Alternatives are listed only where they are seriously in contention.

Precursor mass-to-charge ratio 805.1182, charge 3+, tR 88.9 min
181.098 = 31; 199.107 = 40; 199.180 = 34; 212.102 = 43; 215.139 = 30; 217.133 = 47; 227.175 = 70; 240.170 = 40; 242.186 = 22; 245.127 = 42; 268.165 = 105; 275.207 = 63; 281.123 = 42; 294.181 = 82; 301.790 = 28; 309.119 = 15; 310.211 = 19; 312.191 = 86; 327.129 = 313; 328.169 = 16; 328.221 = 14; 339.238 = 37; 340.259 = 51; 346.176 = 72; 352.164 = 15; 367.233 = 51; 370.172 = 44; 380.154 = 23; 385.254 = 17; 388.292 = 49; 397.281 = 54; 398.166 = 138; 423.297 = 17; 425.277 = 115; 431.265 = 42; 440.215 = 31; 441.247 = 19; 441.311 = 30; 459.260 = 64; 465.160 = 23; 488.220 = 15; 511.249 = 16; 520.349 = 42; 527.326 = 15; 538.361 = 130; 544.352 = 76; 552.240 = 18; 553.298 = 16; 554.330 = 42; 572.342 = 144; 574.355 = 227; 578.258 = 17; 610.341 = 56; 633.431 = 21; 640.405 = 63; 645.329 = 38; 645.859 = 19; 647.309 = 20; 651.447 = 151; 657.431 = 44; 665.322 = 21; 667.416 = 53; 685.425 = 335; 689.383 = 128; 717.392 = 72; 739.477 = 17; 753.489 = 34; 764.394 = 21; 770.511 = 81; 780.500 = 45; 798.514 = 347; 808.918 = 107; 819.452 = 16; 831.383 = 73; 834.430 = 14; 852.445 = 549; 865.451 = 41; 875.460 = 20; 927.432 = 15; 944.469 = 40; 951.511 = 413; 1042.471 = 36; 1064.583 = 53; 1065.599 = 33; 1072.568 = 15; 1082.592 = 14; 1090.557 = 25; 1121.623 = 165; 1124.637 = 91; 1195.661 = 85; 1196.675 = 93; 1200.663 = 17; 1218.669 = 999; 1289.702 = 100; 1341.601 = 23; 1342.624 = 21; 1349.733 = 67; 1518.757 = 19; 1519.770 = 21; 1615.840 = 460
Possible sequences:
  FPTLILLPGGDAPGLVYDGEIKK | 0.99
Mods: none | Formula: C114H181N25O32 | Theoretical neutral mass: 2412.3304 Da | Precursor mass error: +1.0 ppm | Bonds covered: 17 of 22 | Neutral mass: 2412.333 Da
Interpreted peaks: 181.098: int(PT-H2O), 199.107: int(PT), 199.180: int(LI-CO), 212.102: int(PGG), 215.139: int(TL), 217.133: a2, 227.175: int(LI), 242.186: int(IK), 245.127: b2, 268.165: int(LPG), 275.207: y2, 294.181: int(PTL-H2O), 310.211: int(TLI-H2O), 312.191: int(PTL), 327.129: int(PGGD), 328.169: b3-H2O, 328.221: int(TLI), 340.259: int(LIL), 346.176: b3, 367.233: int(PGLV), 388.292: y3, 398.166: int(PGGDA), 425.277: int(PTLI), 431.265: a4, 441.247: b4-H2O, 459.260: b4, 465.160: int(YDGE), 538.361: int(PTLIL), 544.352: a5, 554.330: b5-H2O, 572.342: b5, 574.355: y5, 651.447: int(PTLILL), 657.431: a6, 667.416: b6-H2O, 685.425: b6, 689.383: y6, 770.511: a7, 780.500: b7-H2O, 798.514: b7, 834.430: y7-H2O, 852.445: y7, 951.511: y8, 1064.583: y9, 1121.623: y10, 1124.637: b11, 1195.661: b12, 1196.675: b12+i, 1200.663: y11-H2O, 1218.669: y11, 1289.702: y12, 1349.733: b14, 1518.757: y15, 1519.770: y15+i, 1615.840: y16

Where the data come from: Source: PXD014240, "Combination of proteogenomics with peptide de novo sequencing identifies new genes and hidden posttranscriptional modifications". Species of origin: Sordaria macrospora. Recorded for this sample: strain: R19027 (wild type); genotype: wild type; genome: PRJNA391581; material: mycelium; time: 7 days; medium: BMM liquid medium; method: trypsin digestion, pH 8. The digestion used trypsin.